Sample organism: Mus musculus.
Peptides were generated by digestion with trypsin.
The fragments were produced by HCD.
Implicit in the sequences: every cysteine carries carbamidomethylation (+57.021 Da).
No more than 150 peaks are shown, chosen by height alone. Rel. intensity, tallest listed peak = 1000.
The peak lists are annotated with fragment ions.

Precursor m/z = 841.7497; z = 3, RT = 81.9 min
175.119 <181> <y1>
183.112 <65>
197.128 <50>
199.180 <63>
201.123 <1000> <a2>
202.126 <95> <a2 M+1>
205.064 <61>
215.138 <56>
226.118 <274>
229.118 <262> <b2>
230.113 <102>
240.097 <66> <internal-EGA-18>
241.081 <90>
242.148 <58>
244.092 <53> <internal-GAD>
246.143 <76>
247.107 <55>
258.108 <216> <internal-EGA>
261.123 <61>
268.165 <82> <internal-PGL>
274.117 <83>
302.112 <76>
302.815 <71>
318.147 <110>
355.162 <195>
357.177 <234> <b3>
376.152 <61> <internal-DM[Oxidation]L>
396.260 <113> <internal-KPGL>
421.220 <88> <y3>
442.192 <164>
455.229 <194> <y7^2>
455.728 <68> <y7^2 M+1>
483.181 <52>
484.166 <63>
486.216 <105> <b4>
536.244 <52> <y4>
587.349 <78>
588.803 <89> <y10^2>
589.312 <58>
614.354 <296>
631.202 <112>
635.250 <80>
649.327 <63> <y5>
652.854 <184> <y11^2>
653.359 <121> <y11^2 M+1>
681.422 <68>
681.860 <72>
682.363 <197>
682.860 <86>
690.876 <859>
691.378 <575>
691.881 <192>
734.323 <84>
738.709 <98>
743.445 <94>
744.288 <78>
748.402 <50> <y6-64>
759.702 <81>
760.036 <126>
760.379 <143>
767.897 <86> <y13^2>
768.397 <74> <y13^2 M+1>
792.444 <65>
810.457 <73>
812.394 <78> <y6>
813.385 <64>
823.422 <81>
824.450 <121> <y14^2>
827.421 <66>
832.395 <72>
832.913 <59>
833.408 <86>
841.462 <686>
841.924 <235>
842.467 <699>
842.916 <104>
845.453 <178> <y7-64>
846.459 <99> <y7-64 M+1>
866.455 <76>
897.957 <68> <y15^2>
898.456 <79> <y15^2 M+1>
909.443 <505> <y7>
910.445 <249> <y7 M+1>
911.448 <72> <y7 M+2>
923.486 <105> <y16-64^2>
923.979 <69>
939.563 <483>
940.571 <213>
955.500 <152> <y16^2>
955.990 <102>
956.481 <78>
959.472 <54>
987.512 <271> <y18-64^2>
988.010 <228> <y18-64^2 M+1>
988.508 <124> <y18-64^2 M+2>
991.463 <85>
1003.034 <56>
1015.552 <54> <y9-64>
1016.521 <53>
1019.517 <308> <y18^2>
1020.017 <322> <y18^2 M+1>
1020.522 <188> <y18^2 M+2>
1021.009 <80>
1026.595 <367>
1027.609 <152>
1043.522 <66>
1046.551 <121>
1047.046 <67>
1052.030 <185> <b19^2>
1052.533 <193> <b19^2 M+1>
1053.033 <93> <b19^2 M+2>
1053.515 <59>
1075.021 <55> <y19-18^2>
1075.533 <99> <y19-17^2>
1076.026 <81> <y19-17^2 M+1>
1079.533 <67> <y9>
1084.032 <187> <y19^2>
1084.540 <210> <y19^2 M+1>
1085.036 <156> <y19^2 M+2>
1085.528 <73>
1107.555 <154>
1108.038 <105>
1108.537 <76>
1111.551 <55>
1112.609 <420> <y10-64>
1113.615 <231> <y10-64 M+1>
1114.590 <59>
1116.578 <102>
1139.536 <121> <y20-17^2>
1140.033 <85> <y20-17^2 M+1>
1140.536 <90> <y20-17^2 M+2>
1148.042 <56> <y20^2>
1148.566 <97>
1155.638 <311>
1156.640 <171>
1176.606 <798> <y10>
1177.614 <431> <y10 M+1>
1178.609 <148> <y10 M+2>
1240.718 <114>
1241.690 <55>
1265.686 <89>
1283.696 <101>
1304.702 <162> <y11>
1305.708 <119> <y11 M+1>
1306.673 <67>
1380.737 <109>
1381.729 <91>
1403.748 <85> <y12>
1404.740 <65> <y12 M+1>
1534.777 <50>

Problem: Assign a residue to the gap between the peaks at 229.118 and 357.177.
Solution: The observed gap, 128.059, agrees with the residue mass of glutamine (Q), 128.059.

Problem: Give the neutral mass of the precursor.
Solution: M = (m/z − 1.00728) × 3 = 2522.227 Da.

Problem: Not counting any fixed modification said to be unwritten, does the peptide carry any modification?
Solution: Yes. What should be reported: oxidation on M8 and oxidation on M20.

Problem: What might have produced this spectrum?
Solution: DIQEGADM[Oxidation]LMVKPGLPYLDM[Oxidation]VR
Conf.: high

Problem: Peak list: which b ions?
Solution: b2, b3, b4 and b19.

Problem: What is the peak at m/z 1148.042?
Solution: The identity of the m/z 1148.042 peak is y20^2: the last 20 residues (QEGADMLMVKPGLPYLDMVR), charge 2+.